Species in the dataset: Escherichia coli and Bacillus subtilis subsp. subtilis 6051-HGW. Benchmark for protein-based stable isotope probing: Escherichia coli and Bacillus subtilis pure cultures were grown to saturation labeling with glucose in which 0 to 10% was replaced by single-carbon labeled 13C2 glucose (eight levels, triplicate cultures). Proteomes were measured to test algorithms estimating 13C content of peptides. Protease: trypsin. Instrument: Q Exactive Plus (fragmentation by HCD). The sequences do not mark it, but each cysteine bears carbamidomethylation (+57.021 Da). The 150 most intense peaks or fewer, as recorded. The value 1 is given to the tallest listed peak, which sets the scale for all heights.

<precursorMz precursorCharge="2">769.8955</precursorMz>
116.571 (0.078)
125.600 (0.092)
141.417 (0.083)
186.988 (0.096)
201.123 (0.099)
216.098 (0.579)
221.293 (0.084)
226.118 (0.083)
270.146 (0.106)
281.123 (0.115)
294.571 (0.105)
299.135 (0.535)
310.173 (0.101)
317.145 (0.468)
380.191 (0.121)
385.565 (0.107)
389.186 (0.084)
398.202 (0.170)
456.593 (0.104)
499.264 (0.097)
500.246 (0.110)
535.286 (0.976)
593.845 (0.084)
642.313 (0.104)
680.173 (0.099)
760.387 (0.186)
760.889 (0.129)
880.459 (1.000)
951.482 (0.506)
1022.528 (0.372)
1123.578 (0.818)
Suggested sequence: TNTVTAAPTFPQYK (99%)
Mods: none; Elemental formula: C70H107N17O22; Monoisotopic mass: 1537.7777 Da; Precursor mass error: -0.8 ppm; Explained intensity: 77%; Cleavages seen: 8 of 13; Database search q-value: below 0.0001; Source protein: Histidinol-phosphate aminotransferase (hisC, P17731); Protein positions: 106-119; Species: Bacillus subtilis; Measured neutral mass: 1537.776 Da
Peak annotations: 880.459 = y7, 535.286 = y4, 1123.578 = y10, 216.098 = b2, 299.135 = b3-H2O, 951.482 = y8, 317.145 = b3, 1022.528 = y9, 398.202 = b4-H2O, 270.146 = APT internal, 642.313 = b7-NH3, 310.173 = y2, 201.123 = TV internal, 226.118 = PQ internal